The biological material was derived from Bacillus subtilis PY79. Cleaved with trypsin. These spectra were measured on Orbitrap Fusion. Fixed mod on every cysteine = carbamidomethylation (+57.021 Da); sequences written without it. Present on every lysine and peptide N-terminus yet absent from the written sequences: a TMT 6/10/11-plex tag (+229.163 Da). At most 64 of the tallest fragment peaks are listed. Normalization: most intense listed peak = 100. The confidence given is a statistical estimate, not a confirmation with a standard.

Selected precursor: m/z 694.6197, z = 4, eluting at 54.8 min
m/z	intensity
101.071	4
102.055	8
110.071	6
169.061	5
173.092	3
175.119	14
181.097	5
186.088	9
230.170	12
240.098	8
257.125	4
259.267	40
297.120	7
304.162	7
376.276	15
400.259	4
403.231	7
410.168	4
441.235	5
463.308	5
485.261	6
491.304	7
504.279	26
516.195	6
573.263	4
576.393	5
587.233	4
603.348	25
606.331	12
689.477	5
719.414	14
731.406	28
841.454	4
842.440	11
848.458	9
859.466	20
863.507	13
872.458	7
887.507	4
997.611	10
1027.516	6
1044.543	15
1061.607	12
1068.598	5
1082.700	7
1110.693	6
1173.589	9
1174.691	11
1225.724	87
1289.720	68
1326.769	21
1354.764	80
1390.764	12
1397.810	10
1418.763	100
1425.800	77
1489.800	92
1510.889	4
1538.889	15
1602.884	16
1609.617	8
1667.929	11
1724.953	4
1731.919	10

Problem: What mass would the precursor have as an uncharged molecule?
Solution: 2774.450 Da, where the mass equals 4 times (m/z − 1.00728).

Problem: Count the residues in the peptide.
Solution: Number of residues: 20.

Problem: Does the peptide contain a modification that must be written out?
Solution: Yes. Modification list: oxidation on M1.

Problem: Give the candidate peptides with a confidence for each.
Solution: M(+15.99)KEPTLDEALEGQQQVTVER
Match probability: 0.99
Other possibilities: none in contention

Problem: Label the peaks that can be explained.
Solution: 175.119: y1 +R | 304.162: y2 +E | 403.231: y3 +V | 504.279: y4 +T | 603.348: y5 +V | 731.406: y6 +Q | 859.466: y7 +Q | 1044.543: y9 +GQ | 1173.589: y10 +E | 863.507: b3 +M(+15.99)KE | 1061.607: b5 +PT | 1174.691: b6 +L | 1289.720: b7 +D | 1418.763: b8 +E | 1489.800: b9 +A | 1602.884: b10 +L | 1731.919: b11 +E | 841.454: y7-H2O | 842.440: y7-NH3 | 485.261: y8-H2O 2+ | 1027.516: y9-NH3 | 997.611: b5-CH4SO | 1110.693: b6-CH4SO | 1225.724: b7-CH4SO | 1354.764: b8-CH4SO | 1425.800: b9-CH4SO | 1538.889: b10-CH4SO | 1667.929: b11-CH4SO | 1724.953: b12-CH4SO | 1390.764: a8 | 186.088: int GQ | 257.125: int QQ | 441.235: int EPTL | 101.071: imm(Q) | 102.055: imm(E) | 230.170: tag ion

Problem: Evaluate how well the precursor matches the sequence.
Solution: Referenced to the computed m/z of 694.6204, the error is -1.0 ppm.

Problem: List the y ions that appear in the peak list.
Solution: y1, y2, y3, y4, y5, y6, y7, y9 and y10.